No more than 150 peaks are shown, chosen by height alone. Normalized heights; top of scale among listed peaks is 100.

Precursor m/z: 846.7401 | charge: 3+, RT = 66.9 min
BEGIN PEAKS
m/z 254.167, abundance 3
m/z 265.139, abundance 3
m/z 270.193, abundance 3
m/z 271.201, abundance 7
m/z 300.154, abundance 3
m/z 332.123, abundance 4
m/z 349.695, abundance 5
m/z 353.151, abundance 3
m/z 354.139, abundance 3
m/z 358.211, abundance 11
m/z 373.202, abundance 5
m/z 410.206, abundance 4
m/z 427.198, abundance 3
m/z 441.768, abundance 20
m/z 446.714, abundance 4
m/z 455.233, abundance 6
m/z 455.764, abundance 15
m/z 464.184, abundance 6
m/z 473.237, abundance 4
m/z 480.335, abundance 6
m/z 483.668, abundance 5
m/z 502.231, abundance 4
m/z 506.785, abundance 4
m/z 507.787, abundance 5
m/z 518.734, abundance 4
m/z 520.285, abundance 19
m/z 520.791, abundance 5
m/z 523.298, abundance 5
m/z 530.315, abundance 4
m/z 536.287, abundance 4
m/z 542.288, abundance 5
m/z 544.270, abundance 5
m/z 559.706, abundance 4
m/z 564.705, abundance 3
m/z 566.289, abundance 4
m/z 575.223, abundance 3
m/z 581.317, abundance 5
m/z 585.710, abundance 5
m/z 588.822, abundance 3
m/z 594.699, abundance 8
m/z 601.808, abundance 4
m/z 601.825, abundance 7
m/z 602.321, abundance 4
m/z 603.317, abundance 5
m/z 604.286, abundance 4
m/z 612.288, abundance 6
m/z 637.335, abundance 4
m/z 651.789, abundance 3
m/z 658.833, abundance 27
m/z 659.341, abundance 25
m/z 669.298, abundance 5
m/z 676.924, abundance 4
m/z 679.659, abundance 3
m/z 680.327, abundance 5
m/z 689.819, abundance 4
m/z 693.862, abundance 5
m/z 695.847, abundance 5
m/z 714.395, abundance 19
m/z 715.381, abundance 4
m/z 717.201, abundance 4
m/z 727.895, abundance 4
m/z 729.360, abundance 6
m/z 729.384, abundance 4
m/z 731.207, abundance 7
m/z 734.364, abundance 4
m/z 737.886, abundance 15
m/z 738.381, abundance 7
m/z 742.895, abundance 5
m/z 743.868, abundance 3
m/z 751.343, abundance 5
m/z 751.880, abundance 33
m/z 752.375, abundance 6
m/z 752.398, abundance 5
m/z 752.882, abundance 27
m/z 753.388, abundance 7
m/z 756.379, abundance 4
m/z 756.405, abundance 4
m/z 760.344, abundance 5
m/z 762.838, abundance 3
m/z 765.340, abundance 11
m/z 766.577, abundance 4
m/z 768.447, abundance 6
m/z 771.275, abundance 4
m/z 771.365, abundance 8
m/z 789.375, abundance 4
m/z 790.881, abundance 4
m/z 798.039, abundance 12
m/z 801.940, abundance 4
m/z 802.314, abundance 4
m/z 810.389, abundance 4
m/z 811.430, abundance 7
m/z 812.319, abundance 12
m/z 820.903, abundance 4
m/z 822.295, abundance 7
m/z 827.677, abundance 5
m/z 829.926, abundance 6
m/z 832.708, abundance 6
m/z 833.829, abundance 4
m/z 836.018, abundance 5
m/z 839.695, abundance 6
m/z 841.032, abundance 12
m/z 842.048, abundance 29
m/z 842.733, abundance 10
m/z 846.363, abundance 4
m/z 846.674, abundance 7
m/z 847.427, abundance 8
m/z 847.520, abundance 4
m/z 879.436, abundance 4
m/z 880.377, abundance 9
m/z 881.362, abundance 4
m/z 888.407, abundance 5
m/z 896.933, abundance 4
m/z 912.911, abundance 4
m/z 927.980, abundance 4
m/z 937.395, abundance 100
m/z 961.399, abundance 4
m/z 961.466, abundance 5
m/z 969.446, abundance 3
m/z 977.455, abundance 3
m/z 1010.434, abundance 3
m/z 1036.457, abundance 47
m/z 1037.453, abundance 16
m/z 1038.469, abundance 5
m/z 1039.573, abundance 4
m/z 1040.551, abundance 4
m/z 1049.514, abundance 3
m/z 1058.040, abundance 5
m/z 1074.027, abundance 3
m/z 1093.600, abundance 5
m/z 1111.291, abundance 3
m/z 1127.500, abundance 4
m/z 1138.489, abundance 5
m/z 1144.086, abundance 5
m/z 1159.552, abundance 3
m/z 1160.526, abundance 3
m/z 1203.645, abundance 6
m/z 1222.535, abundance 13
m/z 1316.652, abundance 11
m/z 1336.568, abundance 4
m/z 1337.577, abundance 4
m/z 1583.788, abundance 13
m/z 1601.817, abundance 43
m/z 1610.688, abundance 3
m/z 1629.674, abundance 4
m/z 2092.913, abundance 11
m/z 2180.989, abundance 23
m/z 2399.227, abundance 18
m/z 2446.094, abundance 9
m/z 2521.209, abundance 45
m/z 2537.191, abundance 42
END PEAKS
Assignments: 358.211 y3 +PNK, 473.237 y4 +D, 765.340 y6 +YE, 880.377 y7 +D, 937.395 y8 +G, 1036.457 y9 +V, 518.734 y9²⁺, 1222.535 y10 +W, 1336.568 y11 +N, 912.911 y15²⁺, 270.193 b2 +LR, 480.335 b4 +PI, 714.395 b6 +SM(ox), 455.764 b8²⁺ +PV, 1039.573 b9 +E, 520.285 b9²⁺, 601.825 b10²⁺ +Y, 1316.652 b11 +N, 658.833 b11²⁺, 751.880 b12²⁺ +W, 1601.817 b13 +V, 829.926 b14²⁺ +G, 2180.989 b18, 455.233 y4-H2O, 1610.688 y13-H2O, 1583.788 b13-H2O, 820.903 b14-H2O²⁺, 520.791 b9²⁺ isotope, 602.321 b10²⁺ isotope, 752.375 b12²⁺ isotope, 1037.453 y9 isotope, 1337.577 y11 isotope
Candidate sequences:
1. LRPISM(ox)PVEYNWVGDYEDPNK (99%)
Mods: oxidation on M6
Precursor mass error: +3.5 ppm
Bonds covered: 13 of 20
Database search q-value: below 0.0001
Taxon: Homo sapiens
Order not fixed by the main ion series: L1-R2, P3-I4, S5-M6, P7-V8, Y16-E17, P19-K21

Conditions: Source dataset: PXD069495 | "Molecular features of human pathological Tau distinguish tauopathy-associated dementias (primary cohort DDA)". Source organism: Homo sapiens. Recorded for this sample: material: cerebral cortex; clinical group: chronic traumatic encephalopathy; extract: sarkosyl-insoluble fraction. The enzyme used for digestion was trypsin. Measurements were performed with timsTOF Pro as the instrument.